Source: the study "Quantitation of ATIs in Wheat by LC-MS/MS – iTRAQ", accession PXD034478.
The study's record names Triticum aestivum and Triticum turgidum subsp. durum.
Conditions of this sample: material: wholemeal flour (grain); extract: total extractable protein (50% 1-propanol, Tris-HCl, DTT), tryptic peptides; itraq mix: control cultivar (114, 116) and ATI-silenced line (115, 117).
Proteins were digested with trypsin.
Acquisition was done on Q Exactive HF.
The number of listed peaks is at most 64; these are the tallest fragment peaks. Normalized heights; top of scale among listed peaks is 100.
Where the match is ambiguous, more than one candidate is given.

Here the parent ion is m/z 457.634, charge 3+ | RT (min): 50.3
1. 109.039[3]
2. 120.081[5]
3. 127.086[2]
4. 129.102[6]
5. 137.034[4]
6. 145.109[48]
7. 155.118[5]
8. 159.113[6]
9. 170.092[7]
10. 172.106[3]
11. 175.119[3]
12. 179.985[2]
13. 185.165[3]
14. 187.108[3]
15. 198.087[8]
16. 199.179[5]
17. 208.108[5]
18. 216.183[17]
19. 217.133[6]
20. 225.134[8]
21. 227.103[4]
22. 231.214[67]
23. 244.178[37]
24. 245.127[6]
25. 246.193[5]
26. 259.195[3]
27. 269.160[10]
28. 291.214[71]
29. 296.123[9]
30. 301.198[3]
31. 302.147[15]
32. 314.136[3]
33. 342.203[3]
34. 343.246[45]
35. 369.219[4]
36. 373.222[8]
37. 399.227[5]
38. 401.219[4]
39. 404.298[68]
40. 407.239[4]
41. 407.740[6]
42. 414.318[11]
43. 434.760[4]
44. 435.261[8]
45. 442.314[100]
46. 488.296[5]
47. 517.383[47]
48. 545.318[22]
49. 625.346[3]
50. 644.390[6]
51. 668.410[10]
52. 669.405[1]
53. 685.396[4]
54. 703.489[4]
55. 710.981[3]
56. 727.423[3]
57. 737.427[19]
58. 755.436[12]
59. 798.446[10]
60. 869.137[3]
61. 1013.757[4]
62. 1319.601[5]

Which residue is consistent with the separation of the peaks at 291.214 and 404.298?
That is a gap of 113.084, so it matches leucine or isoleucine (L/I) (residue mass 113.084).

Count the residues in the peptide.
Number of residues: 10.

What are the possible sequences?
(+144.10)-VVVPESVLLK(+144.10)
Match confidence: 99%
Other candidates: none close

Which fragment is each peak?
145.109 (intact tag); 159.113 (internal SV-CO); 187.108 (internal SV); 216.183 (a1); 227.103 (internal PE); 244.178 (b1); 259.195 (y3^2); 291.214 (y1); 296.123 (internal PES-H2O); 314.136 (internal PES); 343.246 (b2); 404.298 (y2); 414.318 (a3); 442.314 (b3); 517.383 (y3); 668.410 (b5); 703.489 (y5); 737.427 (b6-H2O); 755.436 (b6)

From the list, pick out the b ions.
b1, b2, b3, b5 and b6.

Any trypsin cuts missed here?
No, none.